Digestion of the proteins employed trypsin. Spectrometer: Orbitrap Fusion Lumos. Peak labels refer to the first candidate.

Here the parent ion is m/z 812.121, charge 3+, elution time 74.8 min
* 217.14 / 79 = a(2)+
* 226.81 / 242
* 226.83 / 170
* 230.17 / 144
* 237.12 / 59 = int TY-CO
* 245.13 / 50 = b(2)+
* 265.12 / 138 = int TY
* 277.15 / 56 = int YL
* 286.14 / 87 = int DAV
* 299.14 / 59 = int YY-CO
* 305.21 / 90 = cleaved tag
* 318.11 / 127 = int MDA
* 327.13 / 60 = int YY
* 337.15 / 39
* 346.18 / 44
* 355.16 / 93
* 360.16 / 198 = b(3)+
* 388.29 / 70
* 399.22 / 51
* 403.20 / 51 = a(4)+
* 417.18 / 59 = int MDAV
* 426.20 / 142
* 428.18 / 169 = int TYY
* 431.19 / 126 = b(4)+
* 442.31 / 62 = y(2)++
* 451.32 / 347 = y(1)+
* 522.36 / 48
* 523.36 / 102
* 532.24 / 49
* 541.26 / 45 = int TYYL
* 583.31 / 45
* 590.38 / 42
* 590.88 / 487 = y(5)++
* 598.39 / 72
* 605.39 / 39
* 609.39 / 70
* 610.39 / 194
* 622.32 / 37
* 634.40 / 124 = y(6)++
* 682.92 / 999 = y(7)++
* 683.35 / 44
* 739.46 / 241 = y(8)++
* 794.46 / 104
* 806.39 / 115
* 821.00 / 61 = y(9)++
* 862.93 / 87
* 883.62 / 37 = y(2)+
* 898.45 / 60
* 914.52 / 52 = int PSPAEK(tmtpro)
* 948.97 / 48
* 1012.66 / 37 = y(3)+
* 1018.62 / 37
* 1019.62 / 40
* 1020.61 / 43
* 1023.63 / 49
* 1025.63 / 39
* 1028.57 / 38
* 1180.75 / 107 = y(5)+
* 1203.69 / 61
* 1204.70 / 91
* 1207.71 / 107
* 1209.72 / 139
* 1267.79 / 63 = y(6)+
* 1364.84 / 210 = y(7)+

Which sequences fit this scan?
LMDAVTYYLPSPAEK(tmtpro)K(tmtpro) [99%]

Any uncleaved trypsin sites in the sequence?
The peptide has 1, after K15.

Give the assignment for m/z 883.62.
What appears at m/z 883.62 is y(2)+, namely the last 2 residues (KK), charge 1+.